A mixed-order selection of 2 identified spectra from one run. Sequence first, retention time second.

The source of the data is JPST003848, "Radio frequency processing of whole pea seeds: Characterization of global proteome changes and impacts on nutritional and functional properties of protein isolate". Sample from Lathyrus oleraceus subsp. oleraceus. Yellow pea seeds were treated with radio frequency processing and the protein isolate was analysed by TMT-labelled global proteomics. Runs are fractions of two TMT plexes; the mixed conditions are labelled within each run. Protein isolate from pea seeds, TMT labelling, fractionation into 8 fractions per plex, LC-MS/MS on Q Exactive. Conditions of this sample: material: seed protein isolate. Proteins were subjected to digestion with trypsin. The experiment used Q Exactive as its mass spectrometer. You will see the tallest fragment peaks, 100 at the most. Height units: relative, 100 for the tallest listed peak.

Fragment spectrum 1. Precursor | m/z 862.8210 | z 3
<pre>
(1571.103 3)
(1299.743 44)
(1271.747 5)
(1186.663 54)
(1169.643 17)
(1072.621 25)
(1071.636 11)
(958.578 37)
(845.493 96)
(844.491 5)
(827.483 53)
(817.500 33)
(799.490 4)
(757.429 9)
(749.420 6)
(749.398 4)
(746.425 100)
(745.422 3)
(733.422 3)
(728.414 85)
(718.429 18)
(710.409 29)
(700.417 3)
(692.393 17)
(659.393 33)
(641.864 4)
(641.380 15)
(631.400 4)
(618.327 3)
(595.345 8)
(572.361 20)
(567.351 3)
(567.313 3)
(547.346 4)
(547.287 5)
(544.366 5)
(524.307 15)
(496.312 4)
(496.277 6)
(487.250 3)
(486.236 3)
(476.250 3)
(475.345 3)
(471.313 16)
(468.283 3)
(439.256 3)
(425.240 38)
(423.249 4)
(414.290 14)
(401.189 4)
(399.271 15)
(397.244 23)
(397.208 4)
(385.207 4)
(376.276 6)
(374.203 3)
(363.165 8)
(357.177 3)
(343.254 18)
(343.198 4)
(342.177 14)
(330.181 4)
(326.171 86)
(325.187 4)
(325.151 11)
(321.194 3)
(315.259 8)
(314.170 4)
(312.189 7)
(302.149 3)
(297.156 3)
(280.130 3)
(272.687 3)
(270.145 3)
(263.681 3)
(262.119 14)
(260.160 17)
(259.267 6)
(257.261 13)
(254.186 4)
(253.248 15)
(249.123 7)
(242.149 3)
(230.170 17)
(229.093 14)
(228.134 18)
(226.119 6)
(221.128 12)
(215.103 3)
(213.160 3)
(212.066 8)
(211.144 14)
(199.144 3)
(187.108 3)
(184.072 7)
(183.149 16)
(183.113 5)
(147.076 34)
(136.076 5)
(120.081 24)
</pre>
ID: [TMT6plex]-LAGTSSVINNLPLDVVAATFNLQ [almost certain]
Ion assignments: 120.081 (imm. F), 147.076 (y1), 183.149 (internal-LP-CO), 187.108 (internal-SV), 199.144 (internal-VV), 211.144 (internal-LP), 213.160 (internal-VI), 215.103 (internal-DV), 221.128 (internal-TF-CO), 228.134 (internal-IN), 229.093 (internal-NN), 230.170 (cleaved tag), 242.149 (y2-H2O), 249.123 (internal-TF), 260.160 (y2), 262.119 (internal-FN), 314.170 (internal-DVV), 315.259 (a1), 325.187 (internal-NLP), 326.171 (internal-PLD), 342.177 (internal-INN), 343.198 (internal-VAAT), 343.254 (b1), 357.177 (y3-NH3), 363.165 (internal-TFN), 374.203 (y3), 385.207 (internal-DVVA), 414.290 (b2), 425.240 (internal-PLDV), 439.256 (internal-LPLD), 471.313 (b3), 476.250 (internal-TFNL), 524.307 (internal-PLDVV), 544.366 (a4), 572.361 (b4), 595.345 (internal-PLDVVA), 631.400 (a5), 641.380 (b5-H2O), 659.393 (b5), 718.429 (a6), 728.414 (b6-H2O), 746.425 (b6), 817.500 (a7), 827.483 (b7-H2O), 845.493 (b7), 958.578 (b8), 1072.621 (b9), 1169.643 (b10-NH3), 1186.663 (b10), 1271.747 (a11), 1299.743 (b11)
Eluted at 111.0 min

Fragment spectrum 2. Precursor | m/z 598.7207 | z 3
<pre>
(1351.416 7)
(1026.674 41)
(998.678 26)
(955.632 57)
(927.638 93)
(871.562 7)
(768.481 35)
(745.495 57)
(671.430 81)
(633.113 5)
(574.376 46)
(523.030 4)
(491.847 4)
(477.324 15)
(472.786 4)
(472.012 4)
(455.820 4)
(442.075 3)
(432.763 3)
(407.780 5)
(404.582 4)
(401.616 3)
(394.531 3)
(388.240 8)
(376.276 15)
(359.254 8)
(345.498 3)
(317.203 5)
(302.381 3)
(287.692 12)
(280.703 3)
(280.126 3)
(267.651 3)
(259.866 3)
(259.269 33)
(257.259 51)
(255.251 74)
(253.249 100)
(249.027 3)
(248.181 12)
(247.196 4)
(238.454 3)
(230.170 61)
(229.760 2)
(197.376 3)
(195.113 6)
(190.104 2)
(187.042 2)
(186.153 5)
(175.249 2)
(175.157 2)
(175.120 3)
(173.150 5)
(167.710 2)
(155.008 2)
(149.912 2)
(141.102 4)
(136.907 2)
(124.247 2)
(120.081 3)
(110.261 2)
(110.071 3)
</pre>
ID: [TMT6plex]-SAK[TMT6plex]PIAPPPTK[TMT6plex] [almost certain]
Ion assignments: 230.170 (cleaved tag), 287.692 (y3++), 317.203 (b1), 376.276 (y1), 388.240 (b2), 477.324 (y2), 574.376 (y3), 671.430 (y4), 745.495 (b3), 768.481 (y5), 927.638 (a5), 955.632 (b5), 998.678 (a6), 1026.674 (b6)
Eluted at 38.1 min